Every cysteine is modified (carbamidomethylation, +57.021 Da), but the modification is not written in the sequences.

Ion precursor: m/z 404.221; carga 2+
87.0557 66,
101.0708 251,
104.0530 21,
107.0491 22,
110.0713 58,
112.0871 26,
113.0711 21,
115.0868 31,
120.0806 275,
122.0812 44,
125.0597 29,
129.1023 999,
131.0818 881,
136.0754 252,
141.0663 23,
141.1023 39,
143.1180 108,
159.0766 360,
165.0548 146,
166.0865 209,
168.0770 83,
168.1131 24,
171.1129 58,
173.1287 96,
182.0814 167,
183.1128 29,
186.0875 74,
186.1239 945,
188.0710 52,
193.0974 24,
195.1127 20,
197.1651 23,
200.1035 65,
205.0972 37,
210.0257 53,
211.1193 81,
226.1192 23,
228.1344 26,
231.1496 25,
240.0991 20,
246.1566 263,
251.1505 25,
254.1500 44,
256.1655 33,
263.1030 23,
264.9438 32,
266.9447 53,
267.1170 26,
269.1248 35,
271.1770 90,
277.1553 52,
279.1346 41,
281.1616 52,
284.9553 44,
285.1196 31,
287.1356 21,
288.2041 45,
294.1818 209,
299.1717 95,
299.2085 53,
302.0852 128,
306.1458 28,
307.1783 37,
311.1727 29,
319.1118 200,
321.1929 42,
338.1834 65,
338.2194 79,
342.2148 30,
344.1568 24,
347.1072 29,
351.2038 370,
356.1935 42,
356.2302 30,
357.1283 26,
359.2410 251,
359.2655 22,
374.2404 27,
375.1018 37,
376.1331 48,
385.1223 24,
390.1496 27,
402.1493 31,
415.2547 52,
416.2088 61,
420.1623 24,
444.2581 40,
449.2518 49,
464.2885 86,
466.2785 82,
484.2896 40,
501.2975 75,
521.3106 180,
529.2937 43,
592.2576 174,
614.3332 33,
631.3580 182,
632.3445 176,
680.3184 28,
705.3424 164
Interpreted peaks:
166.0865 → y1 +F
294.1818 → y2 +K
351.2038 → y3 +G
464.2885 → y4 +L
521.3106 → y5 +G
159.0766 → b2 +SA
287.1356 → b3 +Q
344.1568 → b4 +G
277.1553 → y2-NH3
632.3445 → y6-NH3
141.0663 → b2-H2O
269.1248 → b3-H2O
131.0818 → a2
228.1344 → internal-GLG
299.1717 → internal-QGL
299.2085 → internal-LGK
356.1935 → internal-QGLG
356.2302 → internal-GLGK
101.0708 → Q immonium
120.0806 → F immonium
Interpretation: SAQGLGKF
Confidence: near certain, 99%
Modified residues: none
Molecular formula: C36H58N10O11
Calculated mass: 806.4287 Da
Neutral mass: 806.427 Da

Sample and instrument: Taxonomy: Caenorhabditis elegans. Sample details: strain: syp-4::ha(ie29); gfp::cosa-1(meIs8); genotype: HA-tagged SYP-4, GFP-tagged COSA-1; material: meiotic nuclei from germline; time: young adult (48 hours after L1); medium: peptone-enriched nematode growth medium with E. coli OP50; treatment: bait: anti-HA antibody (SYP-4::HA); extract: anti-HA immunoprecipitation, in-gel digestion. The proteins underwent chymotrypsin digestion.